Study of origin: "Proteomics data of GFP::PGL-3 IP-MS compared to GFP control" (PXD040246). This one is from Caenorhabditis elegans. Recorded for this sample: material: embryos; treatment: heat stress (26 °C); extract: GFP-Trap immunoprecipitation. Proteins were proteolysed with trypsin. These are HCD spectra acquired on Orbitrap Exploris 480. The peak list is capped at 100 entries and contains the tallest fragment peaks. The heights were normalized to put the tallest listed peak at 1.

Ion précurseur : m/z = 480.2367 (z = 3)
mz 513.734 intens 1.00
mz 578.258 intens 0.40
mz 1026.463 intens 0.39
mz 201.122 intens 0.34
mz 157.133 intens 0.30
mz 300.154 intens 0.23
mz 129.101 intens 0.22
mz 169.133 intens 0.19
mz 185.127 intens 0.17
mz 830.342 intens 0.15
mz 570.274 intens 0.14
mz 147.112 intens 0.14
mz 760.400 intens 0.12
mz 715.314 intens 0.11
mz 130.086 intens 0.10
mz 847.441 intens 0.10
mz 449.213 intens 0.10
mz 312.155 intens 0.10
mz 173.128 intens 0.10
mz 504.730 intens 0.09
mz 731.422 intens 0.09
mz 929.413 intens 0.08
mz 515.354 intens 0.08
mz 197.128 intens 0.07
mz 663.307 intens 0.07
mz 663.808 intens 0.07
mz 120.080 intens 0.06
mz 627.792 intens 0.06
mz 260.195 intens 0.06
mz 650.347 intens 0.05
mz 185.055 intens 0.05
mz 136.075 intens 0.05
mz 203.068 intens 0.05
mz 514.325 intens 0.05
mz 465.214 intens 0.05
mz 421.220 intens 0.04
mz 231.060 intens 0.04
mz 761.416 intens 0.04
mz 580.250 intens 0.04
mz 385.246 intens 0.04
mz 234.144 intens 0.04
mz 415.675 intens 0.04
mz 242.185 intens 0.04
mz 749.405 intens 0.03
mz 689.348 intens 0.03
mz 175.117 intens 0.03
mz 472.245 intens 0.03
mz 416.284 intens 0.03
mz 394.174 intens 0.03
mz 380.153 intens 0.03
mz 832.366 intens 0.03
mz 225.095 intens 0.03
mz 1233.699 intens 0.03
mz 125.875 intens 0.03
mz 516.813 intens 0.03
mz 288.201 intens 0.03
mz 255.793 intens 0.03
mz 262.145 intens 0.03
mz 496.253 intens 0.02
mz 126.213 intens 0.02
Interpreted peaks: 129.10 is y(1)-H2O | 130.09 is y(1)-NH3 | 147.11 is y(1) | 157.13 is a(2) | 169.13 is int PV-CO | 185.13 is b(2) | 197.13 is int PV | 234.14 is y(2) | 300.15 is b(3) | 312.16 is int PVD | 394.17 is y(3) | 415.68 is y(7)++ | 449.21 is int PVDH | 465.21 is y(8)++ | 504.73 is y(9)-H2O++ | 513.73 is y(9)++ | 570.27 is y(10)++ | 578.26 is y(5) | 627.79 is y(11)++ | 663.31 is y(12)++ | 663.81 is y(12)++ isotope | 715.31 is y(6) | 830.34 is y(7) | 929.41 is y(8) | 1026.46 is y(9)
What it could be:
1) IADIPVDHPSC(+57.02)SK [99%]
Modified residues: carbamidomethylation on C11
Formula: C61H99N17O21S
Calculated mass: 1437.6922 Da
Precursor error: -2.7 ppm
Bond coverage: 11 of 12
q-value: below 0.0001
Protein: FHA domain-containing protein (pmlr-1, P91125)
Protein's organism: Caenorhabditis elegans
Measured neutral mass: 1437.688 Da
Stretches of unproven order: P9-S10